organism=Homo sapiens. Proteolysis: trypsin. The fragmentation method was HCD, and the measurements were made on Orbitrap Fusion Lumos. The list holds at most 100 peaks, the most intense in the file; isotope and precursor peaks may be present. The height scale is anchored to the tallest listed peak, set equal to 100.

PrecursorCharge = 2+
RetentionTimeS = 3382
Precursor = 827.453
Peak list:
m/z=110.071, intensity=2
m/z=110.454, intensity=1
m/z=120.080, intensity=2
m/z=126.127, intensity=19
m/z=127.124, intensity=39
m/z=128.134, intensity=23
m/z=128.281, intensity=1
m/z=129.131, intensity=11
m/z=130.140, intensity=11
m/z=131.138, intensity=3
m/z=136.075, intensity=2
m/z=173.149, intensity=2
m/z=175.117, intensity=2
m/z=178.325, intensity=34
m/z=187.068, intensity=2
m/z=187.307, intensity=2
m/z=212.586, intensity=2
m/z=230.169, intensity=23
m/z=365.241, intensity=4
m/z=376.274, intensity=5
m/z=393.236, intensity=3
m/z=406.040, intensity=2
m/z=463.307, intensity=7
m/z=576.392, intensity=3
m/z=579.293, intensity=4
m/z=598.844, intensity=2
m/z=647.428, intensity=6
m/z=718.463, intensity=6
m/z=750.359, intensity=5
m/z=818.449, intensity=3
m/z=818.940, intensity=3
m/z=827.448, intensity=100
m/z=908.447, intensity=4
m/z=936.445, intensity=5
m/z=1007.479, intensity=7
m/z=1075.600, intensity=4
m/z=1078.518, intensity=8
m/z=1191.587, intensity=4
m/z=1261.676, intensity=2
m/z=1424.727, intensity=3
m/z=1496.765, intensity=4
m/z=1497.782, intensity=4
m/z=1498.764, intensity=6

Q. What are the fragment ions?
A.
m/z 376.274: y1 +K[TMT6plex]
m/z 463.307: y2 +S
m/z 576.392: y3 +I
m/z 647.428: y4 +A
m/z 718.463: y5 +A
m/z 1075.600: y8 +GNW
m/z 1261.676: y10 +GE
m/z 393.236: b1 +[TMT6plex]-Y
m/z 579.293: b3 +GE
m/z 750.359: b5 +GN
m/z 936.445: b6 +W
m/z 1007.479: b7 +A
m/z 1078.518: b8 +A
m/z 1191.587: b9 +I
m/z 365.241: a1
m/z 908.447: a6
m/z 818.449: parent-H2O^2
m/z 818.940: parent-NH3^2
m/z 827.448: parent^2
m/z 136.075: Y immonium
m/z 230.169: whole tag
m/z 126.127: reporter ion
m/z 127.124: reporter ion
m/z 128.134: reporter ion
m/z 129.131: reporter ion
m/z 130.140: reporter ion
m/z 131.138: reporter ion

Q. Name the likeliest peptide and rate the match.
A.
1. [TMT6plex]-YGEGNWAAISK[TMT6plex], probability 0.99